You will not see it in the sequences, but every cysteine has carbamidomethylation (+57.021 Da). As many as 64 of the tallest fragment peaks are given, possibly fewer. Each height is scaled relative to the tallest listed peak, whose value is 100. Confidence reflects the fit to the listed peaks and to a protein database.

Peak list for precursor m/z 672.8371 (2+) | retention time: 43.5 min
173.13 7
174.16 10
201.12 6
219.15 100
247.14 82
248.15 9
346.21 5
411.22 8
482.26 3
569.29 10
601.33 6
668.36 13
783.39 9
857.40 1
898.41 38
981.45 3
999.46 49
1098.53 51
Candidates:
- FVVTN(+0.98)DVSAYTK: 99%
Formula: C61H93N13O21 | Precursor mass error: -0.9 ppm | Share of listed intensity explained: 94% | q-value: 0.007
Annotated peaks:
173.13  internal VT-CO
201.12  internal VT
219.15  a_2
247.14  b_2
346.21  b_3
411.22  y_3
482.26  y_4
569.29  y_5
668.36  y_6
783.39  y_7
898.41  y_8
981.45  y_9-H2O
999.46  y_9
1098.53  y_10

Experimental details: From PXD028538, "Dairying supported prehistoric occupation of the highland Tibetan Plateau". Calculus demineralized in EDTA, SP3 protocol (GuHCl, TCEP, CAA, magnetic beads), trypsin digestion, C18 StageTip desalting; nanoACQUITY C18 HSS T3 nanoLC, Q Exactive DDA top-12 HCD, positive mode. The sample: extract: SP3 protein extraction, tryptic peptides. Digest: trypsin. The mass spectrometer was Q Exactive.